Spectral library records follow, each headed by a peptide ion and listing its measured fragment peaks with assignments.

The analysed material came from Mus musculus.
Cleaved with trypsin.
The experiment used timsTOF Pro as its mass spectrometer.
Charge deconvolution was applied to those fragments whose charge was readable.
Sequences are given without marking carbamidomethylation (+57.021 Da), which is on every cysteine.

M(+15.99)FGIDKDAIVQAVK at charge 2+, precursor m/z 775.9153
267.11 (2) a2
271.17 (1)
295.11 (3) b2
317.21 (4) y3
352.12 (5)
396.22 (1)
401.21 (2) b4-CH4SO
428.25 (1) y4-NH3
437.22 (3)
445.27 (3) y4
465.21 (3) b4
472.24 (1)
538.30 (1)
544.34 (8) y5
568.27 (2)
580.24 (1) b5
589.80 (1)
600.29 (4)
611.34 (1)
644.34 (1) b6-CH4SO
645.31 (2)
657.43 (1) y6
658.43 (2)
661.86 (1)
713.39 (2)
729.46 (1)
766.90 (2) prec-H2O++
778.38 (1)
823.36 (3) b7
827.45 (1)
830.40 (2) b8-CH4SO
841.43 (1)
843.49 (10) y8
894.40 (5) b8
940.51 (1)
943.48 (2)
971.59 (7) y9
979.48 (3) a9
1007.49 (8) b9
1042.56 (2) b10-CH4SO
1086.61 (10) y10
1106.55 (5)
1106.56 (2) b10
1121.53 (1)
1199.70 (1) y11
1206.63 (1)
1234.61 (8) b11
1256.72 (12) y12
1305.64 (3) b12
1403.80 (5) y13
1451.80 (2)
1459.80 (8)
1469.80 (6)
1486.82 (27)
1489.83 (6)
1492.72 (2)
1533.81 (5)
1550.82 (100) prec
1554.89 (2)
ID confidence: very high, 99%

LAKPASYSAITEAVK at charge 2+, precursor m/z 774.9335
200.13 (1)
295.21 (1) b3-H2O
297.19 (1) internal AKP
302.13 (2) internal TEA
313.22 (3) b3
317.21 (3) y3
325.19 (2)
391.19 (2)
401.18 (1)
409.17 (2) internal ASYS
419.19 (1)
447.26 (1)
481.31 (1) b5
496.23 (1)
506.22 (2) internal PASYS
532.25 (1)
543.30 (3) b11-H2O++
547.30 (10) y5
559.25 (5)
568.33 (3) b6
577.26 (4) internal PASYSA
616.82 (2) b12++
635.30 (2)
660.39 (4) y6
662.35 (1)
670.36 (1)
690.34 (7)
705.35 (1)
726.35 (2)
731.43 (9) y7
737.34 (1)
791.39 (1)
818.45 (18) b8
823.38 (2)
889.47 (3) b9
902.43 (2)
904.44 (1)
920.43 (1)
921.44 (2)
963.48 (1)
974.47 (1)
981.52 (9) y9
991.47 (10)
1003.55 (2)
1048.53 (1)
1050.55 (1) y10-H2O
1068.55 (16) y10
1090.54 (4)
1139.59 (10) y11
1218.63 (2) y12-H2O
1219.63 (3) y12-NH3
1236.64 (99) y12
1303.68 (1)
1303.69 (2) b13
1332.66 (2)
1347.71 (10) y13-NH3
1364.74 (54) y13
1402.75 (1) b14
1435.77 (7) y14
1531.85 (3)
1534.78 (3)
1548.86 (100) prec
1553.65 (2)
2451.03 (3)
ID confidence: very high, 99%

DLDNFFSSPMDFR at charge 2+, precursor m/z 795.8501
201.12 (4) a2
229.12 (3) b2
230.08 (3) internal DN
272.16 (2)
303.17 (4)
315.12 (3)
322.19 (22) y2
332.12 (4)
343.16 (3) internal LDN
344.14 (11) b3
371.15 (2)
377.14 (6) internal DNF
437.21 (7) y3
446.19 (6)
458.19 (12) b4
473.20 (3)
474.20 (5)
480.19 (2)
500.22 (4)
542.22 (3)
560.23 (17)
566.22 (2)
569.25 (3)
571.20 (2)
577.26 (3) a5
578.27 (5)
587.24 (3) b5-H2O
588.22 (4) b5-NH3
605.26 (22) b5
622.21 (4)
630.26 (4)
647.27 (2)
648.28 (5) y5-NH3
665.31 (58) y5
691.35 (2)
707.30 (10)
708.35 (3)
717.30 (3)
735.31 (8) b6-NH3
752.34 (46)
777.32 (3)
821.36 (5)
822.35 (10) y7-NH3
839.37 (100)
846.37 (2)
863.37 (3)
891.33 (2)
908.38 (3) b8-H2O
968.43 (3) y8-H2O
970.42 (5)
986.44 (99) y8
997.43 (2)
1073.52 (2)
1116.50 (4) y9-NH3
1133.51 (14) y9
1136.51 (2)
1209.59 (5)
1211.51 (13)
1247.55 (7) y10
1345.56 (3) y11-NH3
1362.57 (3) y11
1570.78 (3)
1588.82 (2)
1592.71 (8)
ID confidence: very high, 99%